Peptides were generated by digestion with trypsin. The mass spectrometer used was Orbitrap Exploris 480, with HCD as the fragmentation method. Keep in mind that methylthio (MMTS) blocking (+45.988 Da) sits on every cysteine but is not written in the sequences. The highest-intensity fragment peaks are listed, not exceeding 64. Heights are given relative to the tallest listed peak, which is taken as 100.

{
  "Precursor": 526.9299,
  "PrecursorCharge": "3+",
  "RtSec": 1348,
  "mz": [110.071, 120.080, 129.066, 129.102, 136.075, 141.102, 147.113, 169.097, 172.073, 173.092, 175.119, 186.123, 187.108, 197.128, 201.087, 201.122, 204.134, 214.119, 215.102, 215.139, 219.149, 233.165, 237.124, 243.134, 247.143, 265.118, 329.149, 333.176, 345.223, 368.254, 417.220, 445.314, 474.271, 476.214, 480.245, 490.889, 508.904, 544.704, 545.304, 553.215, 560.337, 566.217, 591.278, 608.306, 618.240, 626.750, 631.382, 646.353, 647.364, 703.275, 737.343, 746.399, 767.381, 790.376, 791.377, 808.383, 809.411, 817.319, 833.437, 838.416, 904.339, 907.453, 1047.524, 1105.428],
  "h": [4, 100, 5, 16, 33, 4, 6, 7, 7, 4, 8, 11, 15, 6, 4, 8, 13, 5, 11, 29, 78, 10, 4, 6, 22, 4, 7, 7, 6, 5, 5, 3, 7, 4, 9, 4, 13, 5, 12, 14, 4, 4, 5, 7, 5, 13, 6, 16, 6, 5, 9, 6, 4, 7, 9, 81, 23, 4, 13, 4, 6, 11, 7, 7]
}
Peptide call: NGNFVDVSDADLKGK
Probability correct: 0.99
Alternatives: n/a
Modifications: none; Theoretical neutral mass: 1577.7686 Da; Precursor error: -0.4 ppm; Share of listed intensity explained: 28%; Cleavages seen: 9 of 14; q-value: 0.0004
Explained peaks: 147.113 y1 +K | 204.134 y2 +G | 445.314 y4 +LK | 560.337 y5 +D | 631.382 y6 +A | 746.399 y7 +D | 833.437 y8 +S | 417.220 y8++ | 1047.524 y10 +DV | 172.073 b2 +NG | 129.102 y1-H2O | 186.123 y2-H2O | 187.108 y2-NH3 | 476.214 internal NFVD | 120.080 F immonium
Likely also present: FVAEQFEGK (2+, m/z 527.76): 247.143 b2 | 333.176 y3 | 480.245 y4 | 608.306 y5 | 737.343 y6 | 808.383 y7 | 907.453 y8